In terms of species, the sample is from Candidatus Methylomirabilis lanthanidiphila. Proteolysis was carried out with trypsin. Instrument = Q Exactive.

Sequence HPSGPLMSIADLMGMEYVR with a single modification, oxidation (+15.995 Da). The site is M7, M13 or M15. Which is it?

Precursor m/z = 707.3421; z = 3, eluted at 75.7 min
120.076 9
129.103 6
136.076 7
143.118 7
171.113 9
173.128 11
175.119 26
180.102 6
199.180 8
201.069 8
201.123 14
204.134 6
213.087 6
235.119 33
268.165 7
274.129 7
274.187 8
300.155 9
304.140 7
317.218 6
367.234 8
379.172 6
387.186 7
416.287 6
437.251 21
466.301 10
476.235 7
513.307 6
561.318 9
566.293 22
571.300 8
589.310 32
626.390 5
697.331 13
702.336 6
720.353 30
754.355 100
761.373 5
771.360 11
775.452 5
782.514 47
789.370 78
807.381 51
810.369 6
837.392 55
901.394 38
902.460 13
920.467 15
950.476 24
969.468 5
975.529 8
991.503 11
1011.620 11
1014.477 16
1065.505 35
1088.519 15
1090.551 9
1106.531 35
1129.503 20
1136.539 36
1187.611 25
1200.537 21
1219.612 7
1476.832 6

Judged by y5 at 697.331 and y6 at 754.355, the fit is to M13 and not to M15. Modification at M13 explains b8 at 807.381, y7 at 901.394 and b11 at 1106.531; modification at M7 does not. The site turns out to be M13: HPSGPLMSIADLM[Oxidation]GMEYVR.

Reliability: 0.99
Assignments:
136.076  immonium Y
173.128  internal SI-CO
175.119  y1
201.123  internal SI
235.119  b2
268.165  internal GPL
274.187  y2
300.155  internal IAD
304.140  b3-H2O
379.172  b4
387.186  internal SIAD
437.251  y3
561.318  a6
566.293  y4
571.300  b6-H2O
589.310  b6
697.331  y5
702.336  b7-H2O
720.353  b7
754.355  y6
789.370  b8-H2O
807.381  b8
837.392  y7-CH4SO
901.394  y7
902.460  b9-H2O
920.467  b9
950.476  y8-CH4SO
991.503  b10
1014.477  y8
1065.505  y9-CH4SO
1088.519  b11-H2O
1106.531  b11
1129.503  y9
1136.539  y10-CH4SO
1200.537  y10
1219.612  b12